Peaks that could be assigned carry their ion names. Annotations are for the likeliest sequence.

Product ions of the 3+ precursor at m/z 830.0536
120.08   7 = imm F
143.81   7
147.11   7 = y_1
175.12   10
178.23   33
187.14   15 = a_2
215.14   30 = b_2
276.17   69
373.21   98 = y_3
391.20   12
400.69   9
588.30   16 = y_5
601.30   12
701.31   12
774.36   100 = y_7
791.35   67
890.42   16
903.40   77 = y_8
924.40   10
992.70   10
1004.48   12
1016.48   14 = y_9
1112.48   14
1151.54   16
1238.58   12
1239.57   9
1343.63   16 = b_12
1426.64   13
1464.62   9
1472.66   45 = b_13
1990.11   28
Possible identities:
#1 ITFNVNHTVDSDELEGESQPEK, 90%
Modified residues: none
Theoretical neutral mass: 2487.1401 Da
Precursor error: -0.5 ppm
Cleavages seen: 8 of 21
Protein: Complement component 1 Q subcomponent-binding protein, mitochondrial isoform X1 (LOC113501991, A0A7E5WEL8)
Residues: 147-168
Stretches of unproven order: I1-T2, F3-D12, G16-E17, S18-Q19, P20-E21

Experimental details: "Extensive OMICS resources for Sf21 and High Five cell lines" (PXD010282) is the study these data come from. The study covers Spodoptera frugiperda and Trichoplusia ni. Recorded for this sample: strain: High Five; material: cells; extract: tryptic peptides, high pH reversed-phase prefractionated; method: MaxQuant Andromeda peak list, HCD FTMS. Enzyme used for proteolysis: trypsin. The software merged each recognised isotope cluster into one peak at charge 1.